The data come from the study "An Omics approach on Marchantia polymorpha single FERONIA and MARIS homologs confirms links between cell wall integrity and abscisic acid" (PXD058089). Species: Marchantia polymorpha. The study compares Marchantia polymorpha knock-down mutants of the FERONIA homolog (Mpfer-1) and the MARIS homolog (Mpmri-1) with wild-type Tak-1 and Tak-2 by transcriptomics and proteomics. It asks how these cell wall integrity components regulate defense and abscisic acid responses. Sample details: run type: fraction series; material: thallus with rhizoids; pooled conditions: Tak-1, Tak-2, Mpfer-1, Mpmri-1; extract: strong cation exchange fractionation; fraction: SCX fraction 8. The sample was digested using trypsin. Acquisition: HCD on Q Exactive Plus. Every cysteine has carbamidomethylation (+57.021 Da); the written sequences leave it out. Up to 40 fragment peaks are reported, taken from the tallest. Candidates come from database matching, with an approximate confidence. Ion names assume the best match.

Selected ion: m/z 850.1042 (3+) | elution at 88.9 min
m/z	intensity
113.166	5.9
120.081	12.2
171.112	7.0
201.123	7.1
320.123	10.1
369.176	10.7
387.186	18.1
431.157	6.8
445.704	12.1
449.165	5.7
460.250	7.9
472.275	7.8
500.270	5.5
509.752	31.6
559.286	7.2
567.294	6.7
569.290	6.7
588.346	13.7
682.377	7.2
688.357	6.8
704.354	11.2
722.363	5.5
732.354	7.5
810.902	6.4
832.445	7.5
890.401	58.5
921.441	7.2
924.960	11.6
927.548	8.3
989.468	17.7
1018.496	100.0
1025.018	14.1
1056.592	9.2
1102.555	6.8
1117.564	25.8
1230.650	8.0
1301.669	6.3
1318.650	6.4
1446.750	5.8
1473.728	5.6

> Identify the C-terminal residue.
K, that is, lysine.

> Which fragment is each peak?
{"y(5)": 588.35, "y(8) +SMD": 921.44, "y(9) +P": 1018.50, "y(9)++": 509.75, "y(10) +V": 1117.56, "y(10)++": 559.29, "y(11) +I": 1230.65, "y(14) +GDA": 1473.73, "y(15)++ +F": 810.90, "y(17)++ +VE": 924.96, "y(19)++ +TV": 1025.02, "b(2) +LG": 171.11, "b(4) +SE": 387.19, "b(5) +I": 500.27, "b(13)": 1318.65, "b(4)-H2O": 369.18, "b(7)-H2O": 682.38, "a(5)": 472.28, "internal TV": 201.12, "internal FGD": 320.12, "internal PSMD": 431.16, "internal EFGD": 449.17, "imm. F": 120.08}

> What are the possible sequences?
LGSEITVVEFGDAIVPSMDGEVRK, probability 99%

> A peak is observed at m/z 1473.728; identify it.
That peak, m/z 1473.728, is y(14): the last 14 residues (GDAIVPSMDGEVRK), charge 1+.

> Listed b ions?
b2, b4, b5 and b13.

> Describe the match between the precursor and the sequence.
Calculated m/z 850.1036 implies an error of +0.7 ppm.